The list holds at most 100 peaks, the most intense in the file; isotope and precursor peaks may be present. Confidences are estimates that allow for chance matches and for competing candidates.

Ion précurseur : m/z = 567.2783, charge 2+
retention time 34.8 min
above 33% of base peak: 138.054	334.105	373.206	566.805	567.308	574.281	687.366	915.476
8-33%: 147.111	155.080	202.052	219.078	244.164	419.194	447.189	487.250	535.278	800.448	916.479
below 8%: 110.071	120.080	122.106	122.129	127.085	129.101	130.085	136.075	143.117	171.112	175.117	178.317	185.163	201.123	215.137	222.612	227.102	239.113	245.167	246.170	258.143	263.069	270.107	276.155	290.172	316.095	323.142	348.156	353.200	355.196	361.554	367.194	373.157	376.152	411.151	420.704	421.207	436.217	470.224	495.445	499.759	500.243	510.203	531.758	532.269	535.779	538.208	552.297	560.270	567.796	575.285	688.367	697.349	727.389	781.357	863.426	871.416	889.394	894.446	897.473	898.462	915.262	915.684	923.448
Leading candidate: AM[+15.9949]DILSNPEK [99%]
PTMs: oxidation on M2; Elemental formula: C47H80N12O18S; Calculated monoisotopic mass: 1132.5434 Da; Precursor mass error: -1.2 ppm; Intensity explained: 64%; Neutral mass: 1132.542 Da; Order not shown by the fragments: none
Ions assigned:
y1-H2O 129.101
y1-NH3 130.085
y1 147.111
b2-CH4SO 155.080
internal-LS 201.123
b2 219.078
internal-PE 227.102
y2-H2O 258.143
internal-M[+15.9949]D 263.069
b3-CH4SO 270.107
y2 276.155
b3-H2O 316.095
b3 334.105
y3-H2O 355.196
y3 373.206
internal-M[+15.9949]DI 376.152
a4 419.194
b4 447.189
y4-NH3 470.224
y4 487.250
y9-CH4SO++ 499.759
y9++ 531.758
p-CH4SO++ 535.278
p-CH4SO++ isotope 535.779
b5 560.270
y5 574.281
y5 isotope 575.285
y6 687.366
y6 isotope 688.367
b7-CH4SO 697.349
y7 800.448
y8-H2O 897.473
y8 915.476
y8 isotope 916.479
b9-CH4SO 923.448

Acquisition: The study covers Yarrowia lipolytica and Rhodotorula toruloides. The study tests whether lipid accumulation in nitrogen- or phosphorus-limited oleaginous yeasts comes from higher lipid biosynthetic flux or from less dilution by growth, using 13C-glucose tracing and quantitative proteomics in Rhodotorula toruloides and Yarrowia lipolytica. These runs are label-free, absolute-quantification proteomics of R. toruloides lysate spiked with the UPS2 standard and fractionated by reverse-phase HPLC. The protease here was trypsin. The fragmentation method was HCD.